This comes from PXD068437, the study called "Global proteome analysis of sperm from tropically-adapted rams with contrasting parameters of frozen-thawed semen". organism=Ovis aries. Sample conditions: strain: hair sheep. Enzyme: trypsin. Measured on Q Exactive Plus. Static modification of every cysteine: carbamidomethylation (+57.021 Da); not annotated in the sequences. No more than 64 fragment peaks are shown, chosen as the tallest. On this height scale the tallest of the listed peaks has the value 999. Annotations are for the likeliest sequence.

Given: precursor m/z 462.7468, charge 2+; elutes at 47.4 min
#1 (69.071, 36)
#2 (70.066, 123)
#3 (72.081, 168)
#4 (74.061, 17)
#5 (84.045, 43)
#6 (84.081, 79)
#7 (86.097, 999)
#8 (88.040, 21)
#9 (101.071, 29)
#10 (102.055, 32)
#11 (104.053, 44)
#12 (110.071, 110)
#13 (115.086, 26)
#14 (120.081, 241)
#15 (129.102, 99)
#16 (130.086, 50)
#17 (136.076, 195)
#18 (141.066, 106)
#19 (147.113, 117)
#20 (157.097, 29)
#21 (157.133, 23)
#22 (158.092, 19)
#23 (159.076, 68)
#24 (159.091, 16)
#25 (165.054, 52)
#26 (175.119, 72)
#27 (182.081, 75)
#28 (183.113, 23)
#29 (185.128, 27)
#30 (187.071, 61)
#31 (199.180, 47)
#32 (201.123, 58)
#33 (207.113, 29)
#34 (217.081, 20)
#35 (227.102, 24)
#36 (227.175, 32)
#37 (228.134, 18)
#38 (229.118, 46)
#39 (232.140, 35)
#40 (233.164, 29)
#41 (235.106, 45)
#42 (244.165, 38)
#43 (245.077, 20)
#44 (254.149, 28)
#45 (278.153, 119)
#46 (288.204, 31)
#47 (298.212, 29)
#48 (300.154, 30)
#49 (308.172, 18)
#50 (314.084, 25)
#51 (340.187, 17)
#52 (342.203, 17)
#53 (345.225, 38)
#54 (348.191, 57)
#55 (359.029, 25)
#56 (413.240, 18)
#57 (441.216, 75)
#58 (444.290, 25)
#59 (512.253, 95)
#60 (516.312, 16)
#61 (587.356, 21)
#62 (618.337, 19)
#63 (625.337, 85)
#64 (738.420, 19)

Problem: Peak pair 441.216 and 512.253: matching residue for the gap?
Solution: Delta = 71.037; match: alanine (A) (residue mass 71.037).

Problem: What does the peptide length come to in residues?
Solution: The peptide has 8 residues.

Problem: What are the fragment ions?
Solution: [(147.113, "y1+"), (278.153, "y2+"), (441.216, "y3+"), (512.253, "y4+"), (625.337, "y5+"), (738.420, "y6+"), (187.071, "b2+"), (300.154, "b3+"), (413.240, "b4+"), (129.102, "y1-H2O+"), (130.086, "y1-NH3+"), (159.076, "a2+"), (157.133, "LA-CO internal"), (185.128, "LA internal"), (199.180, "IL-CO internal"), (201.123, "DI-CO internal"), (207.113, "AY-CO internal"), (227.175, "IL internal"), (229.118, "DI internal"), (235.106, "AY internal"), (298.212, "ILA internal"), (342.203, "DIL internal"), (348.191, "LAY internal"), (84.081, "imm(K-NH3)"), (86.097, "imm(L/I)"), (88.040, "imm(D)"), (104.053, "imm(M)"), (136.076, "imm(Y)")]

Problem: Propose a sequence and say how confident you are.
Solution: ADILAYMK
Est. probability: 99%